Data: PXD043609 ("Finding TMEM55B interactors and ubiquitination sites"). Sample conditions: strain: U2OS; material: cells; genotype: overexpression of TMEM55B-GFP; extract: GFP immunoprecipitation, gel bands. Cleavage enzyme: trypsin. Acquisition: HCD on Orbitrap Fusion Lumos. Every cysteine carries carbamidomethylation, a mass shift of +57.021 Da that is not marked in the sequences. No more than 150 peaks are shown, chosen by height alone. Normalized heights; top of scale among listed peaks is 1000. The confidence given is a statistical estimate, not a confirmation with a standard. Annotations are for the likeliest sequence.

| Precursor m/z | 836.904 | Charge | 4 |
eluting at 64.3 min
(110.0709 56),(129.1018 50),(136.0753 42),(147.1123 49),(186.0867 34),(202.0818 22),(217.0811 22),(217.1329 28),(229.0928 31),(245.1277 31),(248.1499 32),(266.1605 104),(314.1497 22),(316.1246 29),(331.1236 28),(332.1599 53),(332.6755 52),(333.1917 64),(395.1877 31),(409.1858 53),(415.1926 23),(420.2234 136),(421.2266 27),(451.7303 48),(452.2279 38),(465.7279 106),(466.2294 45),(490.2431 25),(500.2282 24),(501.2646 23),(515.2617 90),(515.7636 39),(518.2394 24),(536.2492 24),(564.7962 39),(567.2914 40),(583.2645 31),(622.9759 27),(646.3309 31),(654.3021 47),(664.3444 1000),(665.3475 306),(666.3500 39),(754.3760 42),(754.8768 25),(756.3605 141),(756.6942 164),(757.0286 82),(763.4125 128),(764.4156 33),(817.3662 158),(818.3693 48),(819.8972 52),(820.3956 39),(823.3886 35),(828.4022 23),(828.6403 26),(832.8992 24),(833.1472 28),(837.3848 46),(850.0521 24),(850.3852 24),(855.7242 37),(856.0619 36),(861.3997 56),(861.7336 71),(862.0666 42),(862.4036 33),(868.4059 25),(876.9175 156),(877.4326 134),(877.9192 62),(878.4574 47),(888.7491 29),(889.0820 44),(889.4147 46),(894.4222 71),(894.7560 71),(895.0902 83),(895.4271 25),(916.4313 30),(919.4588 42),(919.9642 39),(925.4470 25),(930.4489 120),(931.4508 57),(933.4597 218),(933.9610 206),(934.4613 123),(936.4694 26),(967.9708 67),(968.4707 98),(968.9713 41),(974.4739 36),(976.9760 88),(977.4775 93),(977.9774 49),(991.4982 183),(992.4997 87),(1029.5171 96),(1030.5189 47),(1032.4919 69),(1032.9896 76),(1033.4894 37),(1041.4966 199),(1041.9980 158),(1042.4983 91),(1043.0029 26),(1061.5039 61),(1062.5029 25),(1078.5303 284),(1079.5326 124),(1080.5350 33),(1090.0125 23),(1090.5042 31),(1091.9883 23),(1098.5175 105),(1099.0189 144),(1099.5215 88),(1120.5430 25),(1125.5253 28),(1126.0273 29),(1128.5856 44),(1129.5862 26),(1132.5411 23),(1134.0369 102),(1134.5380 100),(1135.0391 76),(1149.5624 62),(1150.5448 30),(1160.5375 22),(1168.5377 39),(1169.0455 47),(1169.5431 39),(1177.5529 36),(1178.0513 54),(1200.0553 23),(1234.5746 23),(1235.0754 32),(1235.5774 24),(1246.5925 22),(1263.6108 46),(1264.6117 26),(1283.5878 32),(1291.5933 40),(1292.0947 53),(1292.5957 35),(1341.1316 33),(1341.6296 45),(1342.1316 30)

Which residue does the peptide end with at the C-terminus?
Lysine (K)

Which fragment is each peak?
147.1123 is y1, 333.1917 is y2, 420.2234 is y3, 567.2914 is y4, 664.3444 is y5, 332.6755 is y5^2, 763.4125 is y6, 991.4982 is y8, 1078.5303 is y9, 1149.5624 is y10, 1263.6108 is y11, 266.1605 is b2, 583.2645 is b5, 654.3021 is b6, 817.3662 is b7, 409.1858 is b7^2, 930.4489 is b8, 465.7279 is b8^2, 1029.5171 is b9, 515.2617 is b9^2, 1128.5856 is b10, 564.7962 is b10^2, 754.3760 is b13^2, 819.8972 is b14^2, 876.9175 is b15^2, 933.4597 is b16^2, 976.9760 is b17^2, 1041.4966 is b18^2, 1098.5175 is b19^2, 1134.0369 is b20^2, 756.3605 is b20^3, 1177.5529 is b21^2, 1234.5746 is b22^2, 823.3886 is b22^3, 1291.5933 is b23^2, 861.3997 is b23^3, 1341.1316 is b24^2, 894.4222 is b24^3, 129.1018 is y1-H2O, 646.3309 is y5-H2O, 974.4739 is y8-NH3, 1061.5039 is y9-NH3, 1132.5411 is y10-NH3, 1246.5925 is y11-NH3, 248.1499 is b2-H2O, 868.4059 is b15-NH3^2, 967.9708 is b17-H2O^2, 968.4707 is b17-NH3^2, 1032.4919 is b18-H2O^2, 1090.0125 is b19-NH3^2, 1125.5253 is b20-NH3^2, 1168.5377 is b21-H2O^2, 186.0867 is NA internal, 202.0818 is SN internal, 217.0811 is SE internal, 217.1329 is PF-CO internal, 229.0928 is NN internal, 245.1277 is PF internal, 314.1497 is PFS-H2O internal, 316.1246 is SNN internal, 331.1236 is SEN internal, 332.1599 is PFS internal, 415.1926 is SNNV internal, 518.2394 is PFSW internal, 110.0709 is imm(H), 136.0753 is imm(Y), 421.2266 is y3 isotope, 466.2294 is b8^2 isotope, 515.7636 is b9^2 isotope, 665.3475 is y5 isotope, 666.3500 is y5 2nd isotope, 754.8768 is b13^2 isotope, 756.6942 is b20^3 isotope, 757.0286 is b20^3 2nd isotope, 764.4156 is y6 isotope, 818.3693 is b7 isotope, 820.3956 is b14^2 isotope, 861.7336 is b23^3 isotope, 862.0666 is b23^3 2nd isotope, 862.4036 is b23^3 3rd isotope, 894.7560 is b24^3 isotope, 895.0902 is b24^3 2nd isotope, 895.4271 is b24^3 3rd isotope, 931.4508 is b8 isotope, 933.9610 is b16^2 isotope, 934.4613 is b16^2 2nd isotope, 968.9713 is b17-NH3^2 isotope, 977.4775 is b17^2 isotope, 977.9774 is b17^2 2nd isotope, 992.4997 is y8 isotope, 1030.5189 is b9 isotope, 1032.9896 is b18-H2O^2 isotope, 1033.4894 is b18-H2O^2 2nd isotope, 1041.9980 is b18^2 isotope, 1042.4983 is b18^2 2nd isotope, 1043.0029 is b18^2 3rd isotope, 1062.5029 is y9-NH3 isotope, 1079.5326 is y9 isotope, 1080.5350 is y9 2nd isotope, 1099.0189 is b19^2 isotope, 1099.5215 is b19^2 2nd isotope, 1126.0273 is b20-NH3^2 isotope, 1129.5862 is b10 isotope, 1134.5380 is b20^2 isotope, 1135.0391 is b20^2 2nd isotope, 1169.0455 is b21-H2O^2 isotope, 1169.5431 is b21-H2O^2 2nd isotope, 1178.0513 is b21^2 isotope, 1235.0754 is b22^2 isotope, 1235.5774 is b22^2 2nd isotope, 1264.6117 is y11 isotope, 1292.0947 is b23^2 isotope, 1292.5957 is b23^2 2nd isotope, 1341.6296 is b24^2 isotope, 1342.1316 is b24^2 2nd isotope

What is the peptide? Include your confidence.
  HKGEMAYIVVQNHMNLSENASNNVPFSWK, 99%